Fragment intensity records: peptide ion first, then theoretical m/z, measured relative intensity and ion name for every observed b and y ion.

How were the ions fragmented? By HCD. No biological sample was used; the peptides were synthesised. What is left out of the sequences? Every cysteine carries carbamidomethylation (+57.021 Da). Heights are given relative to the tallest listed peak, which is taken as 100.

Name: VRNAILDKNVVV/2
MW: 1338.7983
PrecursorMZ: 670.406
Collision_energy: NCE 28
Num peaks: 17
217.155 6 y2
256.177 3 b2
370.220 2 b3
455.777 6 b8^2
512.799 33 b9^2
554.341 35 b5
558.361 5 y5
562.333 100 b10^2
611.867 82 b11^2
620.872 8 y11^2
667.425 28 b6
673.388 3 y6
782.452 25 b7
786.472 2 y7
910.547 14 b8
1024.590 4 b9
1123.658 3 b10

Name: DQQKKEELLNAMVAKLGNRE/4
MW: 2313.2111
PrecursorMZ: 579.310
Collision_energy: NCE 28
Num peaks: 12
148.060 100 y1
244.093 25 b2
475.226 75 y4
500.259 25 b8^2
556.801 25 b9^2
588.310 75 y5
601.819 100 y11^2
649.341 50 b11^2
658.361 50 y12^2
691.049 25 y18^3
716.405 25 y6
799.914 25 b14^2

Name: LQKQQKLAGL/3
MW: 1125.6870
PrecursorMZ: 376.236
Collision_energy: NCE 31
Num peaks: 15
132.102 100 y1
189.123 75 y2
242.150 28 b2
260.160 25 y3
370.245 20 b3
373.245 7 y4
377.732 6 b6^2
443.279 17 y8^2
498.303 60 b4
501.340 26 y5
507.309 5 y9^2
626.362 20 b5
629.398 14 y6
754.457 22 b6
757.457 13 y7

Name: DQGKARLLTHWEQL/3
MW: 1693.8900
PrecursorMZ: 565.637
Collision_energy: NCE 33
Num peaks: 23
132.102 52 y1
244.093 46 b2
260.160 27 y2
301.114 4 b3
328.677 4 b6^2
385.219 3 b7^2
389.203 3 y3
441.761 2 b8^2
492.285 4 b9^2
560.815 100 b10^2
575.282 2 y4
598.333 2 y9^2
633.851 4 y10^2
653.854 50 b11^2
656.347 4 b6
712.341 3 y5
718.376 91 b12^2
726.410 27 y12^2
769.432 5 b7
782.405 18 b13^2
882.516 5 b8
983.563 7 b9
1120.622 8 b10

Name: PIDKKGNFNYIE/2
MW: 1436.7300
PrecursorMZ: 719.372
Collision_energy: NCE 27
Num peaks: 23
148.060 5 y1
211.144 17 b2
261.145 19 y2
326.171 15 b3
424.208 4 y3
454.266 4 b4
507.772 11 b9^2
538.251 2 y4
582.361 5 b5
589.304 100 b10^2
614.304 5 y10^2
639.382 2 b6
645.846 88 b11^2
670.846 4 y11^2
753.425 3 b7
900.494 6 b8
984.479 3 y8
1014.537 8 b9
1112.573 4 y9
1177.600 10 b10
1227.600 10 y10
1290.684 1 b11
1340.684 1 y11